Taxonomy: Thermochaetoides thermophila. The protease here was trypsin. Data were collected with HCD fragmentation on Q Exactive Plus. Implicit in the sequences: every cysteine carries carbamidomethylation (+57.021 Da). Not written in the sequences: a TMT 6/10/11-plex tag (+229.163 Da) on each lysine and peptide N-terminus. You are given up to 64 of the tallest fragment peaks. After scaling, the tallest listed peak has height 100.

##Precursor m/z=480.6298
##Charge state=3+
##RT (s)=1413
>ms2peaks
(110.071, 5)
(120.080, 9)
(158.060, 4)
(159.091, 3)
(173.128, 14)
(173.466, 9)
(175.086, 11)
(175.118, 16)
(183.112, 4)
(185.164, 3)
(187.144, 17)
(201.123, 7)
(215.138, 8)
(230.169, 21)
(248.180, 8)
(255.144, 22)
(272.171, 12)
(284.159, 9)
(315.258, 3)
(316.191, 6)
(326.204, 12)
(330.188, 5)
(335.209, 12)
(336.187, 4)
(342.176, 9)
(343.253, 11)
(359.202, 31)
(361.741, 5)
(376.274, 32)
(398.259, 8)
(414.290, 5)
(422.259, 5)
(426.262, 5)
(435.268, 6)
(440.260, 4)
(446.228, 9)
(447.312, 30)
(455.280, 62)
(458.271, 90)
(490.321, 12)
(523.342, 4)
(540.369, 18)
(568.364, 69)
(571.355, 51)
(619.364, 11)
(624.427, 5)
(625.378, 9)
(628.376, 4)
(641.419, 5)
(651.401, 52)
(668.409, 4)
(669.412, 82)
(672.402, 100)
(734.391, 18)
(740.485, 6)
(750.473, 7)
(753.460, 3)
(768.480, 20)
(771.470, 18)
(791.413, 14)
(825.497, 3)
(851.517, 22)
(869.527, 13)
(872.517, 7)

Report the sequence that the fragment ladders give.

The neutral mass is 1438.868 Da for the 3+ precursor at m/z 480.6298.

y ions, from the C-terminus, starting at water plus a proton (19.018):
y1 175.118: +156.100 = R
y2 272.171: +97.053 = P
y3 359.202: +87.031 = S
y4 458.271: +99.069 = V
y5 571.355: +113.084 = L/I
y6 672.402: +101.047 = T
y7 771.470: +99.068 = V
y8 872.517: +101.047 = T
From the final y ion to the whole peptide (MH+): 567.36 = a stretch of undetermined residues

The b ladder begins at 1.007 (a proton) and is read from the N-terminus:
b2 398.259: +397.252 = maybe A + P, after taking off the terminal +229.16; order not shown
b3 455.280: +57.021 = G
b4 568.364: +113.084 = L/I
b5 669.412: +101.048 = T
b6 768.480: +99.068 = V
b7 869.527: +101.047 = T

So far the sequence reads {397.252}GLTVTLVSPR, with masses in place of the unread parts. L = Leu or Ile.

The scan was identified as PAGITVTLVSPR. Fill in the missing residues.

(tmt)-PA accounts for the 397.252 gap (calc. 397.253).
The whole peptide comes to 1438.871 Da, against 1438.868 measured.

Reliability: very strong, 99%
Ions assigned:
int TV-CO 173.13
y1 175.12
int TV-H2O 183.11
int IT-CO 187.14
int TV 201.12
int IT 215.14
cleaved tag 230.17
y2-NH3 255.14
y2 272.17
int VSP 284.16
y3-NH3 342.18
y3 359.20
b2 398.26
y4-H2O 440.26
b3 455.28
y4 458.27
a4 540.37
b4 568.36
y5 571.36
a5 641.42
b5-H2O 651.40
b5 669.41
y6 672.40
a6 740.49
b6-H2O 750.47
y7-H2O 753.46
b6 768.48
y7 771.47
b7-H2O 851.52
b7 869.53
y8 872.52